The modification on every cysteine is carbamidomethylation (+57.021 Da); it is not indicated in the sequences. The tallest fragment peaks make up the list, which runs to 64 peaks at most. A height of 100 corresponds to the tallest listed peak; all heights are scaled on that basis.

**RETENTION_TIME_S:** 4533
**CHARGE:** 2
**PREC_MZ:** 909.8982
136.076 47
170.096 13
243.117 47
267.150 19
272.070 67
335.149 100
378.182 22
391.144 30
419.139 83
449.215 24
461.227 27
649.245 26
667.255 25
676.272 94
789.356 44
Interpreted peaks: {"335.149": "y2 +CR", "676.272": "y5 +PED", "789.356": "y6 +L", "272.070": "b2 +CQ[Ammonia-loss]", "419.139": "b3 +F", "667.255": "b5 +FT", "649.245": "b5-H2O", "391.144": "a3", "136.076": "imm(Y)"}
Top candidate: CQ[Ammonia-loss]FFTYSLLPEDCR (uncertain)
Precursor neutral mass: 1817.782 Da

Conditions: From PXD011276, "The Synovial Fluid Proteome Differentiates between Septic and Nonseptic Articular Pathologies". Sampled organism(s): Equus caballus. Recorded for this sample: material: synovial fluid; health: osteochondrosis; extract: ProteoMiner low-abundance protein enrichment, on-bead tryptic digest. Enzymatic digestion was performed using trypsin. Run on Q Exactive.